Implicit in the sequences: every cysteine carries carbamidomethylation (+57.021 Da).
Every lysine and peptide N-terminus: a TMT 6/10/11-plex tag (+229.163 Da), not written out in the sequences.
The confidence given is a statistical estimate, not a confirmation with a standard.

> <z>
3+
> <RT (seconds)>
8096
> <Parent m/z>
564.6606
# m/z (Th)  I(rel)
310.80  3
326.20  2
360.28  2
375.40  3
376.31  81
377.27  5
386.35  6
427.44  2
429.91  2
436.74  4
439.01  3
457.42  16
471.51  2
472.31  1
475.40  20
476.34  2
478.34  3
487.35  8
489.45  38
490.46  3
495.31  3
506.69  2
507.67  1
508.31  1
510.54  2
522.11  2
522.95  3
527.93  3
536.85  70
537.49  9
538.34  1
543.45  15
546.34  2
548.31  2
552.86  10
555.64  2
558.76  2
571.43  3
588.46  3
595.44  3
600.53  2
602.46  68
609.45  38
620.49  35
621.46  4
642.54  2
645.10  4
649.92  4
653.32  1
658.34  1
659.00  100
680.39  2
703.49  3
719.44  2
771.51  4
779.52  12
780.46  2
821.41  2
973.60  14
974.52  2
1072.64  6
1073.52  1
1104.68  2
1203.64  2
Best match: EIVAESDVMLK (very high)
Mods: only the fixed ones
Monoisotopic mass: 1690.9581 Da
Error: +1.1 ppm
Matched intensity: 72%
Protein: Cytosolic 5'-nucleotidase 3A (NT5C3A, Q9H0P0)
Position in protein: 172-182
Organism: Homo sapiens
Observed mass: 1690.960 Da
Peak labels: 310.80 y3++, 376.31 y1, 386.35 b5++, 471.51 y2-H2O, 478.34 b7-H2O++, 487.35 b7++, 489.45 y2, 490.46 y2 M+1, 527.93 b8-H2O++, 536.85 b8++, 543.45 a3, 571.43 b3, 602.46 b9++ or y3-H2O, 620.49 y3, 621.46 y3 M+1, 649.92 b10-H2O++, 659.00 b10++, 771.51 b5, 973.60 b7, 974.52 b7 M+1, 1072.64 b8, 1073.52 b8 M+1, 1203.64 b9

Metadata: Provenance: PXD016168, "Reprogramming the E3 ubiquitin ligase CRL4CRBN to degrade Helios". The analysed material came from Homo sapiens. Recorded for this sample: run type: fraction series; strain: Jurkat; material: cells; health: T-cell acute lymphoblastic leukemia cell line; time: 4 hours; tmt channels: vehicle (DMSO) x3, ALV1 1 µM, ALV2 1 µM; fraction: 19. Digested with trypsin. Spectra were recorded on Orbitrap Fusion Lumos using CID fragmentation. Low-resolution MS/MS; allow 0.5 m/z on fragment masses.